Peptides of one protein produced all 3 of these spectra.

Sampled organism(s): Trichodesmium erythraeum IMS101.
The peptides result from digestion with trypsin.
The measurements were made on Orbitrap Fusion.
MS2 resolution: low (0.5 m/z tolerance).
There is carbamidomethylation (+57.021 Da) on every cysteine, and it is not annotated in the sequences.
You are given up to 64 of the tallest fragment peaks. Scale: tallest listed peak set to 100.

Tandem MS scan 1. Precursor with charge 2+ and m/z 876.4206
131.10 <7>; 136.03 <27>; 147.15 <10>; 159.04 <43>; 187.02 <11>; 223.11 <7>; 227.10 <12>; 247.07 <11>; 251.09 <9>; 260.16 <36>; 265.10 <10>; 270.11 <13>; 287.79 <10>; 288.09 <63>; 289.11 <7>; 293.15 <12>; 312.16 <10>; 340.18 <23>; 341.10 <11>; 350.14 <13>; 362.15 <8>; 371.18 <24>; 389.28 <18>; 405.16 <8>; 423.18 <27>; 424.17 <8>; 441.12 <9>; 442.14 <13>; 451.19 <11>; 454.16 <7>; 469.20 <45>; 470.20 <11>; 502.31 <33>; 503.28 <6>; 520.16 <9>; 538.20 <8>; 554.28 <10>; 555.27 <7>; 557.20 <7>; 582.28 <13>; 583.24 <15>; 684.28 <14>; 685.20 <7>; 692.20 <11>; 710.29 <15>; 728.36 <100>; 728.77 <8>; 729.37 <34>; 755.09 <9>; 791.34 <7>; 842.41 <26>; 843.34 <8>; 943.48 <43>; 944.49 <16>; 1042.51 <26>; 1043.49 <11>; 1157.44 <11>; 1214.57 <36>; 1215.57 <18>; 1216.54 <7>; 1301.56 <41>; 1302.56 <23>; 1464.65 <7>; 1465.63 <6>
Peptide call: TGEYSGDVTNPEIEIK
Confidence in the match: 99%
Assignments:
ion	m/z
y1	147.15
y2	260.16
y3	389.28
y4	502.31
y6	728.36
y7	842.41
y8	943.48
y9	1042.51
y10	1157.44
y11	1214.57
y12	1301.56
b2	159.04
b3	288.09
b4	451.19
b5	538.20
b7	710.29
y3-H2O	371.18
b3-H2O	270.11
b5-H2O	520.16
b7-H2O	692.20
b8-H2O	791.34
a2	131.10
a4	423.18
immonium Y	136.03
y4 isotope	503.28
y7 isotope	843.34
y8 isotope	944.49
y9 isotope	1043.49
y11 isotope	1215.57
y12 isotope	1302.56

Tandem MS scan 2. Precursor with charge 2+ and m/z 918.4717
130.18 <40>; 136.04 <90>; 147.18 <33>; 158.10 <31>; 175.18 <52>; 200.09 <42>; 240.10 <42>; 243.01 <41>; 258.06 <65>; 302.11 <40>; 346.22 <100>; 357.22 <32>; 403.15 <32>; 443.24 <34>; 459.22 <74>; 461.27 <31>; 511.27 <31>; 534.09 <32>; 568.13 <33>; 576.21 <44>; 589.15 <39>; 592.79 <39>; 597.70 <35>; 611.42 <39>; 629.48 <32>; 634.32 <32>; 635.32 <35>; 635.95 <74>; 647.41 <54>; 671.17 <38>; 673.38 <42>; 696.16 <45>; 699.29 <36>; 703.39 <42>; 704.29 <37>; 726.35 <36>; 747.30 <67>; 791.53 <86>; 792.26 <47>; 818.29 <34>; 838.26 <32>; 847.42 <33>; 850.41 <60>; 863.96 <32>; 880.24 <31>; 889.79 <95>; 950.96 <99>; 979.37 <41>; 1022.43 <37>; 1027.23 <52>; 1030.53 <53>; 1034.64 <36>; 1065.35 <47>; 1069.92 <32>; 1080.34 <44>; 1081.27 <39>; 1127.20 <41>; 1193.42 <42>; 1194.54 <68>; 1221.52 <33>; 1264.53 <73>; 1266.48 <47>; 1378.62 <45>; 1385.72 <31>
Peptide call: EICYHVYDLALIAQK
Confidence in the match: 99%
Assignments:
ion	m/z
y1	147.18
y3	346.22
y4	459.22
y9	1034.64
y11++	635.95
b2	243.01
b3	403.15
b5	703.39
b8	1080.34
b9	1193.42
b10	1264.53
immonium Y	136.04

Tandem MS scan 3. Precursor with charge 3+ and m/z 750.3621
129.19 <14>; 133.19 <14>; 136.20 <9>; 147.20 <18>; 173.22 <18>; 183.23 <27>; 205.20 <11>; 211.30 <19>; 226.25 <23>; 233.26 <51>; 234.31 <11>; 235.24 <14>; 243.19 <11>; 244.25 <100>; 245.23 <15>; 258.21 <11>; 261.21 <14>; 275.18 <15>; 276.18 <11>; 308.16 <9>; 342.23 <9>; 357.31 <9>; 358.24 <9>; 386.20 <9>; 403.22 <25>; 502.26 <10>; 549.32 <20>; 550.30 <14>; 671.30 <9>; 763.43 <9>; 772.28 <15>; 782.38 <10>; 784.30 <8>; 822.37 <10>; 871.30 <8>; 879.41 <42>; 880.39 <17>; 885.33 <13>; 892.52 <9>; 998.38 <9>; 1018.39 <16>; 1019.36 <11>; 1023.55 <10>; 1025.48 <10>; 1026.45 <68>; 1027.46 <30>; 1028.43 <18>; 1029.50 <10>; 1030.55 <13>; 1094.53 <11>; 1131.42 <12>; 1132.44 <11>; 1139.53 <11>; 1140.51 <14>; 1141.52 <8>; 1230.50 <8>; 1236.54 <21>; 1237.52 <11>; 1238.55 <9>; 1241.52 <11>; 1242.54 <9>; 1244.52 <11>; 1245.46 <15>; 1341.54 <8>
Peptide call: LFCNQVFVTDHCEEIIPK
Confidence in the match: 99%
Assignments:
ion	m/z
y1	147.20
y2	244.25
y3	357.31
y8	1025.48
y9	1140.51
y10	1241.52
y11++	671.30
b2	261.21
y1-H2O	129.19
y2-H2O	226.25
b2-H2O	243.19
b3-H2O	403.22
b7-NH3	892.52
a2	233.26
y9 isotope	1141.52
y10 isotope	1242.54

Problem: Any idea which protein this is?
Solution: ATP-binding region, ATPase-like (Tery_4127, Q10X89).

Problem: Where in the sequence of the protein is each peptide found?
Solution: TGEYSGDVTNPEIEIK (53-68), LFCNQVFVTDHCEEIIPK (281-298), EICYHVYDLALIAQK (629-643).

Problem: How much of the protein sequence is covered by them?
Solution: 49 of 669 residues; coverage 7%.